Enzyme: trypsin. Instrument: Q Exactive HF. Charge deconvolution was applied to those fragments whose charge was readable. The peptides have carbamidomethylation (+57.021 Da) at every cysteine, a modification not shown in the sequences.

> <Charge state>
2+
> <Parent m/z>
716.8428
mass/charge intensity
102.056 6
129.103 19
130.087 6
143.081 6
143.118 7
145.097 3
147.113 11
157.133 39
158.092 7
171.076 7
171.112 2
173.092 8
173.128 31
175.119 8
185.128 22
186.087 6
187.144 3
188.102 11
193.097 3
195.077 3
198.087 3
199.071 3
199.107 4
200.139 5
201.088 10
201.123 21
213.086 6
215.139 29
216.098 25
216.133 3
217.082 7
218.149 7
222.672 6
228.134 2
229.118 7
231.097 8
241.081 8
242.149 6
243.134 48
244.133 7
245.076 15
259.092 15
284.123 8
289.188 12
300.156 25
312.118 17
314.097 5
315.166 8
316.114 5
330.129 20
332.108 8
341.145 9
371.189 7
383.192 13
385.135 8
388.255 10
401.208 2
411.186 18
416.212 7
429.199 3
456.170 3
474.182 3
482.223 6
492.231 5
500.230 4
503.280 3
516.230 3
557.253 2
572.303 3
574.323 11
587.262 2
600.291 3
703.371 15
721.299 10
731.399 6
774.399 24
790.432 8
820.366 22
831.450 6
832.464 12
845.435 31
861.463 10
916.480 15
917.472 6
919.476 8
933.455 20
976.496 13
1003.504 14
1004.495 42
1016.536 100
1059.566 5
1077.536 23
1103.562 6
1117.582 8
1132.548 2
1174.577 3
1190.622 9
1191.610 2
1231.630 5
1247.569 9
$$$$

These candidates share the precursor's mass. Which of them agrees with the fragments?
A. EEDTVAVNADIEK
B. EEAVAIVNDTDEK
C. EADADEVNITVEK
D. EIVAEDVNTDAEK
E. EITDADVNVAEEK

B = EEAVAIVNDTDEK. b and y ions that find a matching peak: 4 for A, 12 for B, 4 for C, 2 for D and 2 for E.

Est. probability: 0.99
Assigned peaks: a1 = 102.056; y1-H2O = 129.103; y1-NH3 = 130.087; y1 = 147.113; a2 = 231.097; b2-H2O = 241.081; int. AVA = 242.149; b2 = 259.092; int. EAV = 300.156; b3-H2O = 312.118; int. DTD-H2O = 314.097; b3 = 330.129; int. DTD = 332.108; int. EAVA = 371.189; b4-H2O = 411.186; b4 = 429.199; b5-H2O = 482.223; y4 = 492.231; b5 = 500.230; y6 = 721.299; y7 = 820.366; y8 = 933.455; y9 = 1004.495; y10 = 1103.562; y11 = 1174.577